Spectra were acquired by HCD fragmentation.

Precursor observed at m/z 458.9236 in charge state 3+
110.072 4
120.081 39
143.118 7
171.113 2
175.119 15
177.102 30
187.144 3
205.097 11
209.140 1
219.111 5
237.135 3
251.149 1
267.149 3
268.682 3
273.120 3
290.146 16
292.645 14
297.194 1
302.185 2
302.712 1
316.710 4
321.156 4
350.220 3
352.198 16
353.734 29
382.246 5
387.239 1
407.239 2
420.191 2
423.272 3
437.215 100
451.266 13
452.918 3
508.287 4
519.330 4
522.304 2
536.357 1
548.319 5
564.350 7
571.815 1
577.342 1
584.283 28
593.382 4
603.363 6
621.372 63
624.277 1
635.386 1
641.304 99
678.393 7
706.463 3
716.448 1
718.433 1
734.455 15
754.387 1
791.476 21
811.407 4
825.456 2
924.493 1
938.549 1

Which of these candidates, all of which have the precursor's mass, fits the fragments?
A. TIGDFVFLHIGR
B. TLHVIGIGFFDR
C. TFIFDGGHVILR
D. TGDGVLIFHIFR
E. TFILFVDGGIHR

B - TLHVIGIGFFDR. The b and y ion matches total 1 for A, 18 for B, 1 for C, 1 for D and 1 for E.

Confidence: near certain
Interpreted peaks: 437.215 y3 | 641.304 y5 | 621.372 b6 | 120.081 imm. F | 177.102 internal-GF-CO | 584.283 y4 | 791.476 b8 | 352.198 b3 | 290.146 y2 | 734.455 b7 | 175.119 y1 | 292.645 y4(2+) | 451.266 b4 | 205.097 internal-GF | 143.118 internal-IG-CO | 564.350 b5 | 603.363 b6-H2O | 219.111 y3(2+) | 321.156 y5(2+) | 593.382 a6 | 811.407 y7 | 110.072 imm. H | 706.463 a7 | 423.272 a4 | 273.120 y2-NH3 | 452.918 prec-H2O(3+) | 237.135 internal-HV | 187.144 a2 | 350.220 internal-LHV | 171.113 internal-IG | 302.185 b6-H2O(2+) | 407.239 internal-HVIG | 420.191 y3-NH3 | 938.549 b9 | 754.387 y6 | 251.149 internal-LH | 387.239 b8-H2O(2+) | 209.140 internal-HV-CO | 716.448 b7-H2O | 536.357 a5 | 924.493 y8 | 624.277 y5-NH3